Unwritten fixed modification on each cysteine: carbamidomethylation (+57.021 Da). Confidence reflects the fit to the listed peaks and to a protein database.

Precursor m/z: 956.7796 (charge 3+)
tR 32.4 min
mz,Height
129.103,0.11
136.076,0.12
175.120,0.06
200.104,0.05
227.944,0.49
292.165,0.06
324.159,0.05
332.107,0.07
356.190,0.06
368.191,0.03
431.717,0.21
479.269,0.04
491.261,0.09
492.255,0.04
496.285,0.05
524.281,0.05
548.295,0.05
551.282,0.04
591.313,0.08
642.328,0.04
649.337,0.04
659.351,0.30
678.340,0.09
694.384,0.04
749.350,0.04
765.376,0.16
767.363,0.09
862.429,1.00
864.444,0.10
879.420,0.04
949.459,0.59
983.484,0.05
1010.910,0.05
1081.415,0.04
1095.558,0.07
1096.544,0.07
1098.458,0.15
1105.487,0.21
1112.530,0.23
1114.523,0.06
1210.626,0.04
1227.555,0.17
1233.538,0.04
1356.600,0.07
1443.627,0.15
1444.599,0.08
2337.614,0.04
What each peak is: 862.429 y8 | 949.459 y9 | 659.351 b6 | 1112.530 y10 | 431.717 y8++ | 1105.487 y20++ | 1227.555 y11 | 765.376 y7 | 1443.627 y13 | 136.076 imm Y | 491.261 b4 | 678.340 y6 | 591.313 y5 | 332.107 internal-SED | 1356.600 y12 | 292.165 b2 | 175.120 y1 | 548.295 b10++ | 200.104 internal-AQ | 642.328 b6-NH3 | 551.282 internal-PPELN | 368.191 internal-AQPA
Possible sequences:
#1 YKAQPAPPELNSESEDYSPSSSETVR (prob. 0.99)
Modified residues: none | Formula: C122H186N32O48 | Precursor mass error: +2.5 ppm | Matched intensity: 67% | Cleavages seen: 14 of 25 | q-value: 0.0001 | Source protein: Serine/threonine-protein kinase DCLK1 (Dclk1, Q9JLM8) | Protein's organism: Mus musculus

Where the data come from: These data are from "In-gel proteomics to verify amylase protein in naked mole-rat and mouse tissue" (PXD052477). The study's record names Mus musculus and Heterocephalus glaber. Tissue homogenized in RIPA, SDS-PAGE, gel bands (22-65 kDa) excised, reduced, alkylated, trypsin digested, StageTip cleanup; nanoLC C18 on Orbitrap Exploris 480 with FAIMS (-40/-60 V), DDA top 12. Recorded for this sample: extract: in-gel tryptic digest. Protease used: trypsin. Instrument: Orbitrap Exploris 480; fragmentation: HCD.